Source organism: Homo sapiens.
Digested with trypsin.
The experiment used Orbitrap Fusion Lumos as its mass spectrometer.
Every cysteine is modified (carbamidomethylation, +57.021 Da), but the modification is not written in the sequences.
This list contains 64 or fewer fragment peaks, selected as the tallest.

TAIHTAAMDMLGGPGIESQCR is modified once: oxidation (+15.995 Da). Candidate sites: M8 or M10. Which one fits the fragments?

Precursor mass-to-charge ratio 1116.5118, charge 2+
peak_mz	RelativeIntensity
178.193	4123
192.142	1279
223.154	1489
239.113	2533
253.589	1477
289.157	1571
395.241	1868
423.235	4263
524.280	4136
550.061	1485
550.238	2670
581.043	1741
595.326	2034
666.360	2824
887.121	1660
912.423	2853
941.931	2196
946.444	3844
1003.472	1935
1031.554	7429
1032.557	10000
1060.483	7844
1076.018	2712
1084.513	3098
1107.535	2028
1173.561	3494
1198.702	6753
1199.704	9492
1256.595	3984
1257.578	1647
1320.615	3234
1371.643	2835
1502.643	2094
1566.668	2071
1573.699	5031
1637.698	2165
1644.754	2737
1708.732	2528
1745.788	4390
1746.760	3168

The assignment to M10 agrees with b9 at 912.423 and y12 at 1320.615, while the assignment to M8 does not. Result: site M10, TAIHTAAMDM(ox)LGGPGIESQCR.

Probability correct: 99%
Ions assigned: {"a4": 395.24, "b4": 423.24, "b5": 524.28, "y4": 550.24, "b6": 595.33, "b7": 666.36, "b9": 912.42, "y8": 946.44, "y9": 1003.47, "y10": 1060.48, "parent-CH4SO^2": 1084.51, "y11": 1173.56, "y12-CH4SO": 1256.60, "y12": 1320.62, "y14": 1566.67, "y15-CH4SO": 1573.70, "y15": 1637.70, "y16-CH4SO": 1644.75, "y16": 1708.73, "y17-CH4SO": 1745.79}